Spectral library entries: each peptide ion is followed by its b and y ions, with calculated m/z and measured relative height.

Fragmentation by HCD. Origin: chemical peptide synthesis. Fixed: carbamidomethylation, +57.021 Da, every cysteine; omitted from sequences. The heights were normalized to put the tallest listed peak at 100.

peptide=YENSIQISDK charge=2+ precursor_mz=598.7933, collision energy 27
1033.516 20 y9; 904.473 100 y8; 848.415 5 b7; 790.430 23 y7;
735.331 2 b6; 703.398 17 y6; 607.272 2 b5; 590.314 26 y5;
517.262 1 y9^2; 494.188 5 b4; 462.256 16 y4; 452.740 2 y8^2;
407.156 8 b3; 349.172 23 y3; 293.113 55 b2; 262.140 5 y2;
147.113 5 y1

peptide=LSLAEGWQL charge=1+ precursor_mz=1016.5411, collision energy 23
885.446 100 b8; 816.425 22 y7; 757.388 89 b7; 703.341 26 y6;
632.304 39 y5; 571.309 20 b6; 514.287 16 b5; 503.261 13 y4;
446.240 17 y3; 260.160 18 y2

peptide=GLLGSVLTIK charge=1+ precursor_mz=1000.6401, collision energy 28
854.535 27 b9; 830.535 38 y8; 741.451 63 b8; 717.451 35 y7;
660.429 19 y6; 640.403 43 b7; 573.397 23 y5; 527.319 60 b6;
474.329 100 y4; 428.250 20 b5; 361.245 58 y3; 341.218 10 b4;
284.197 6 b3; 260.197 7 y2; 147.113 7 y1